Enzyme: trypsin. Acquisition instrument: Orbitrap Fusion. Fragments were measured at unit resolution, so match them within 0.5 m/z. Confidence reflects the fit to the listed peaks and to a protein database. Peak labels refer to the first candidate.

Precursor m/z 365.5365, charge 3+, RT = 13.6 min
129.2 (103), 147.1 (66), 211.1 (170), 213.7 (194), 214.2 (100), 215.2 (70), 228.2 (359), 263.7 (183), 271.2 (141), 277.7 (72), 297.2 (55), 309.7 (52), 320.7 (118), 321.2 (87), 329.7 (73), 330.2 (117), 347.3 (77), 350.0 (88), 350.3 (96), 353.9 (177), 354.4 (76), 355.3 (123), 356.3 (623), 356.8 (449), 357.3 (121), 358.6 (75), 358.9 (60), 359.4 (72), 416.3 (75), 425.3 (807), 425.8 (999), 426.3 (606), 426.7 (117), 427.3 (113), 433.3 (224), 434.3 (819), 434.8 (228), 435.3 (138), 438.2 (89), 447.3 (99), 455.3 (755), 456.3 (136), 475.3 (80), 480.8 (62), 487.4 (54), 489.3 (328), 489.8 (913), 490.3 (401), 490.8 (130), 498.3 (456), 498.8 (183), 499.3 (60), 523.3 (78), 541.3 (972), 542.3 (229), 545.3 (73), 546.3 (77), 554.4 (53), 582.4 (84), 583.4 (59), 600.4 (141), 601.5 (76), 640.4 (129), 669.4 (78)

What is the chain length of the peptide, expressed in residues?
10 residues long.

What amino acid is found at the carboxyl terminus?
K, lysine.

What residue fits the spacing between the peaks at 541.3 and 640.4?
Peak-to-peak difference 99.1; matches valine (V), residue mass 99.1.

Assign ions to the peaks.
541.3 [y(5)], 434.3 [y(8)²⁺], 455.3 [b(4)], 356.3 [b(3)], 426.3 [y(4)], 498.3 [y(9)²⁺], 228.2 [b(2)], 542.3 [y(5) 13C], 213.7 [y(4)²⁺], 211.1 [b(2)-NH3], 271.2 [y(5)²⁺], 456.3 [b(4) 13C], 640.4 [y(6)], 355.3 [y(3)], 320.7 [y(6)²⁺], 129.2 [y(1)-H2O], 438.2 [b(4)-NH3], 669.4 [b(6)], 523.3 [y(5)-H2O], 277.7 [b(5)²⁺], 147.1 [y(1)], 554.4 [b(5)]

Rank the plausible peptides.
VQQVVDAAHK - very strong

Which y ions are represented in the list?
y1, y3, y4, y5, y6, y8 and y9.